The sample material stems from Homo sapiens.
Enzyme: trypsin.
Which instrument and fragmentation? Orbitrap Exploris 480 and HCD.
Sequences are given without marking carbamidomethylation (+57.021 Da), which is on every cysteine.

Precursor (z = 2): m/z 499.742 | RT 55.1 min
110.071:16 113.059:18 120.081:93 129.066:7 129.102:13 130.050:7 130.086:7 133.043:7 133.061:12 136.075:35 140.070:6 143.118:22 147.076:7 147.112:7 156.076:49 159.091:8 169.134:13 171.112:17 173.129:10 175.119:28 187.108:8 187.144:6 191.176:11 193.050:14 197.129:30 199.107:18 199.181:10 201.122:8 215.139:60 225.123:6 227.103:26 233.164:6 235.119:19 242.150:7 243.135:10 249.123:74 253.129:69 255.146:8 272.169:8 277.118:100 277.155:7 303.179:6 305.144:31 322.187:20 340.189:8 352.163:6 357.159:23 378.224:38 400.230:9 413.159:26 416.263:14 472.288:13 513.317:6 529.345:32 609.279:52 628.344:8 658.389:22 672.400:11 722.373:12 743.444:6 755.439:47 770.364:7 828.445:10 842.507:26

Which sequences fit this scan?
1. FEIPVCPH (98%)

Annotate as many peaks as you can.
* 277.118 = b2
* 120.081 = imm(F)
* 249.123 = a2
* 253.129 = y2
* 609.279 = y5
* 156.076 = y1
* 305.144 = y5^2+
* 413.159 = y3
* 357.159 = internal PVC
* 235.119 = y2-18
* 110.071 = imm(H)
* 340.189 = internal EIP
* 133.043 = imm(C(cam))

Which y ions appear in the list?
y1, y2, y3 and y5.